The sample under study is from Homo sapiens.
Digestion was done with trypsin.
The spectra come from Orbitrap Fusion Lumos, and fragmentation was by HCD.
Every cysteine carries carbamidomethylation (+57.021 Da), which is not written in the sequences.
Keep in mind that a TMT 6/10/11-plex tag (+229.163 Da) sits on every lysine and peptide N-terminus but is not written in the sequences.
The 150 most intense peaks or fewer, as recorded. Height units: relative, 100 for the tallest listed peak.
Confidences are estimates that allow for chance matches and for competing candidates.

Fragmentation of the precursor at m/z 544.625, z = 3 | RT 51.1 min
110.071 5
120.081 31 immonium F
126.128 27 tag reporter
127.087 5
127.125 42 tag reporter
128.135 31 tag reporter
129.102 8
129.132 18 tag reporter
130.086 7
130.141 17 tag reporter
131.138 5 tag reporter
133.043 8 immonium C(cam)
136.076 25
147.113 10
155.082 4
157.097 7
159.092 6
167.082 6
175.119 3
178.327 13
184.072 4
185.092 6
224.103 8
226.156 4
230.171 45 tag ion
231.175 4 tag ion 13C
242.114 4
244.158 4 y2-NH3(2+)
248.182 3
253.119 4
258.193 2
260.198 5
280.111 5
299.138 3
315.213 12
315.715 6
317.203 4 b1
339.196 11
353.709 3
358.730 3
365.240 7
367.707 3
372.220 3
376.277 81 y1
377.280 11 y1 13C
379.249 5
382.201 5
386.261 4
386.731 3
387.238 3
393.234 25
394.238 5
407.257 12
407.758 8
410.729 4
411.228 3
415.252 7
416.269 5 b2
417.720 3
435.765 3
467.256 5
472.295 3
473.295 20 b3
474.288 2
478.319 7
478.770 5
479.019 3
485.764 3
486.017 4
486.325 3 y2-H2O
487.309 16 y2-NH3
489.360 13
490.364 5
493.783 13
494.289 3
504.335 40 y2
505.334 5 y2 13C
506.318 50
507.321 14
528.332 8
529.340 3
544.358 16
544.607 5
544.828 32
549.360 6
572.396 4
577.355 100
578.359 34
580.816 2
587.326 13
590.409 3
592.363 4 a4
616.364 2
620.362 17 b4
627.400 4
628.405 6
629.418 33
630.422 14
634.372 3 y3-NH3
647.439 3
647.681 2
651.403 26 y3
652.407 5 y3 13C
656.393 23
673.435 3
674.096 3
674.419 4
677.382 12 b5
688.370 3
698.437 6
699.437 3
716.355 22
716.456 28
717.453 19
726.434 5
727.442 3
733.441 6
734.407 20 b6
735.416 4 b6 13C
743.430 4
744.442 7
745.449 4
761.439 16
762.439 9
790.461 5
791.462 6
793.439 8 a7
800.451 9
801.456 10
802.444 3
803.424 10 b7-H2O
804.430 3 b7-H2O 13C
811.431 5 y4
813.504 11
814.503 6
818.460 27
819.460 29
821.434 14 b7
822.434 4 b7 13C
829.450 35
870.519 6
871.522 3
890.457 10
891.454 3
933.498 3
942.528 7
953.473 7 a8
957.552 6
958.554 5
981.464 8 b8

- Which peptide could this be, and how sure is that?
  SVGFGGSCFQK
Assignment confidence: 99%

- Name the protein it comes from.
  UDP-glucose 6-dehydrogenase (UGDH, O60701), residues 269 to 279.

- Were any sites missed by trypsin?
  No missed cleavages.